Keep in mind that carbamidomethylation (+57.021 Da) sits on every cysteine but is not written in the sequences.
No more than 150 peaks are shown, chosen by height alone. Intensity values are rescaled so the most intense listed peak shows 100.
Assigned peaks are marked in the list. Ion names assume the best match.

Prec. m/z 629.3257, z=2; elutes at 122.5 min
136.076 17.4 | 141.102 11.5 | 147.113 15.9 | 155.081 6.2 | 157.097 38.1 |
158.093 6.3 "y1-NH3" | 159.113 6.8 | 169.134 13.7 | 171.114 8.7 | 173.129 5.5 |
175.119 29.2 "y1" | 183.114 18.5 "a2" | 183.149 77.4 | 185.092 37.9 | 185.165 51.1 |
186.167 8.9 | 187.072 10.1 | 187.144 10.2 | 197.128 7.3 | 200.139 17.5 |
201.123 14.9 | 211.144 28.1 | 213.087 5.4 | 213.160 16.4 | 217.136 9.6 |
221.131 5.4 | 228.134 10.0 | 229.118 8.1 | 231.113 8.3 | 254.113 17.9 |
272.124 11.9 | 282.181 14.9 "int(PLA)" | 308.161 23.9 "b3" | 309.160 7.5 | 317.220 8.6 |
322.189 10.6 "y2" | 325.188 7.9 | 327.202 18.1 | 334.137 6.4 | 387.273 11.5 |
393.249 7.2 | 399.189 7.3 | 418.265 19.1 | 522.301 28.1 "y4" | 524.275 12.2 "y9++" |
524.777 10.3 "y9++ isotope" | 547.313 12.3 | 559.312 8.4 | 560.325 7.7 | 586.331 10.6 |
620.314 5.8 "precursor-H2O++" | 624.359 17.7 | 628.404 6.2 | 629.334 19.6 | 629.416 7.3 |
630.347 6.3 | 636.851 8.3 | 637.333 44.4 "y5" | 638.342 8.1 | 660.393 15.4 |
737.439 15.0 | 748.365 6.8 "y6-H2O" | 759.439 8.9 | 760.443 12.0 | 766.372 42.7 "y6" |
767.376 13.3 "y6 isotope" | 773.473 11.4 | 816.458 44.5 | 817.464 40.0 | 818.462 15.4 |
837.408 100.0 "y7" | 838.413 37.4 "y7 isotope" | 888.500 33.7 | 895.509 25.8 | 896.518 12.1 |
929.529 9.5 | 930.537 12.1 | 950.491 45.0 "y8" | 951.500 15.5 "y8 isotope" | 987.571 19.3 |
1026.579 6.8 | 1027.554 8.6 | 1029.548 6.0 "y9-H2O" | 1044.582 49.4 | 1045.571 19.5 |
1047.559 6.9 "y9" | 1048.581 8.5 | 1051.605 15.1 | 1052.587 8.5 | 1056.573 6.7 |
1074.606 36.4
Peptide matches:
* (pyro)-QVPLAEDSIFR, very strong
Chemical formula: C57H88N14O18; Bonds covered: 8 of 10; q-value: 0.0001; Protein match: Beta-lactamase family protein (Rmet_5786, Q1LB31); Organism: Cupriavidus metallidurans; Measured neutral mass: 1256.637 Da
Further peaks fit a co-eluting peptide: VINLGSLGDIVR, 2+, precursor 628.37. Ions: 213.160 b2, 327.202 b3, 387.273 y3, 759.439 y7, 816.458 y8

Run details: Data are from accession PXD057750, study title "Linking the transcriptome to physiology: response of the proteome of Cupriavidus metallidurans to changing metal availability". This sample is of Cupriavidus metallidurans CH34 origin. Sample details: medium: Tris-buffered mineral salt medium with sodium gluconate. Protease: trypsin. Fragmentation by HCD; spectra measured on Orbitrap Exploris 480.